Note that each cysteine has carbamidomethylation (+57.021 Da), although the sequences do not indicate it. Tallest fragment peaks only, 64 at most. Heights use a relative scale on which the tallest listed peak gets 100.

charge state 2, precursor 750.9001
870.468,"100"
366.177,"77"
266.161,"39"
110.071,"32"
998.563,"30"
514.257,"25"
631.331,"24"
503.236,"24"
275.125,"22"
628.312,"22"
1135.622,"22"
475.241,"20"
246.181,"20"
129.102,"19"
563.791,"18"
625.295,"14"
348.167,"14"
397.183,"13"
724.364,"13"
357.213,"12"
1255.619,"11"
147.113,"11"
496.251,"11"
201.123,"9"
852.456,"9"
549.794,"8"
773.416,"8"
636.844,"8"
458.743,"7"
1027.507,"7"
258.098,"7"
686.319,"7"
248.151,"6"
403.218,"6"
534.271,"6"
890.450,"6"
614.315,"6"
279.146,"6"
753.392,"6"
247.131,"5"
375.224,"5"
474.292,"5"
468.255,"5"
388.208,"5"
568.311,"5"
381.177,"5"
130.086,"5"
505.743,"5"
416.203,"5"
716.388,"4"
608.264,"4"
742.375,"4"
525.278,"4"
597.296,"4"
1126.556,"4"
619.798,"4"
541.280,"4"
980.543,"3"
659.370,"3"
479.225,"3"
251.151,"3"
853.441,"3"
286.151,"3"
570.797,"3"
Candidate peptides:
1. N(deam)IHHKPGGGQVEVK: 0.99
Theoretical neutral mass: 1499.7845 Da
From protein: Microtubule-associated protein tau (MAPT, P10636)
Position in protein: 644-657
Organism: Homo sapiens
Precursor neutral mass: 1499.786 Da
Stretches of unproven order: N1-I2, G9-Q10
What each peak is: 147.113 [y1+]; 246.181 [y2+]; 375.224 [y3+]; 474.292 [y4+]; 659.370 [y6+]; 716.388 [y7+]; 773.416 [y8+]; 870.468 [y9+]; 998.563 [y10+]; 1135.622 [y11+]; 568.311 [y11++]; 636.844 [y12++]; 366.177 [b3+]; 503.236 [b4+]; 631.331 [b5+]; 1027.507 [b10+]; 514.257 [b10++]; 563.791 [b11++]; 1255.619 [b12+]; 628.312 [b12++]; 129.102 [y1-H2O+]; 130.086 [y1-NH3+]; 357.213 [y3-H2O+]; 852.456 [y9-H2O+]; 853.441 [y9-NH3+]; 348.167 [b3-H2O+]; 505.743 [b10-NH3++]; 619.798 [b12-NH3++]; 201.123 [a2+]; 475.241 [a4+]; 247.131 [HH-CO internal]; 251.151 [IH internal]; 266.161 [HK internal]; 275.125 [HH internal]; 388.208 [IHH internal]; 397.183 [PGGGQ internal]; 403.218 [HHK internal]; 496.251 [PGGGQV internal]; 110.071 [imm. H]

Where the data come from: Sample species: Homo sapiens. Experimental condition: clinical group: histologically normal; time: adult; material: retina; extract: basic reversed-phase peptide fractionation; method: basic reversed-phase fractionation, LTQ Orbitrap Elite; fraction: 16. Dissociation method: HCD.